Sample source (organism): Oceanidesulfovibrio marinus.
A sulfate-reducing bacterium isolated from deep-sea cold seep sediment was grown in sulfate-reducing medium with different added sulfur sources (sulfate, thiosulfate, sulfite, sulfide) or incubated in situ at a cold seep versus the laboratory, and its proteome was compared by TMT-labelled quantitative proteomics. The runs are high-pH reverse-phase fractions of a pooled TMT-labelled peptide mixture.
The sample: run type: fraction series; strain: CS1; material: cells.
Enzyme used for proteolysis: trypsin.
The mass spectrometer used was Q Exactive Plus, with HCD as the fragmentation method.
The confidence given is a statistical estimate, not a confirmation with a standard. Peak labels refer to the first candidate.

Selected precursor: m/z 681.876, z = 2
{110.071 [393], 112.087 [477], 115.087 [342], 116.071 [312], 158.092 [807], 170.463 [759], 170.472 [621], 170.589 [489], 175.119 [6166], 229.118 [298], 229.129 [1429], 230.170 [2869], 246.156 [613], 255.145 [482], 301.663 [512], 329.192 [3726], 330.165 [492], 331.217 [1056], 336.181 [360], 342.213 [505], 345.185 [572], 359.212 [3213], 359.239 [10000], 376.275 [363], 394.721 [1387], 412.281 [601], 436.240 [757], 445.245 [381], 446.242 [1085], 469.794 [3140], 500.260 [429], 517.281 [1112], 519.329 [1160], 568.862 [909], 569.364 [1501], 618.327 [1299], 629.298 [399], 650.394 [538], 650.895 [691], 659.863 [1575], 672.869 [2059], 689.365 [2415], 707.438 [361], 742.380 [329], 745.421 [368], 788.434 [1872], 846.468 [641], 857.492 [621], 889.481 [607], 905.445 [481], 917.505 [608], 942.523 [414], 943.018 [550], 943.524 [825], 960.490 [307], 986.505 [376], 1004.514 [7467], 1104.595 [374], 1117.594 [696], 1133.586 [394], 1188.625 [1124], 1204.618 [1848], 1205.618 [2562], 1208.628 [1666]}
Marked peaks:
mz,ion
175.119,y1
246.156,y2
359.239,y3
745.421,y7
846.468,y8
917.505,y9
359.212,b1
446.242,b2
517.281,b3
618.327,b4
689.365,b5
788.434,b6
889.481,b7
1004.514,b8
1117.594,b9
1188.625,b10
158.092,y1-17
229.129,y2-17
342.213,y3-17
986.505,b8-18
331.217,a1
672.869,precursor-18^2
229.118,int(DL)
330.165,int(TDL)
112.087,imm. R-17
230.170,cleaved tag
Proposed peptide: [TMT6plex]-ESATAVTDLAR
Estimated confidence: near certain
Also possible: nothing close
Mods: a TMT 6/10/11-plex tag on the N-terminus; Explained intensity: 60%; Residues whose order the peaks leave open: none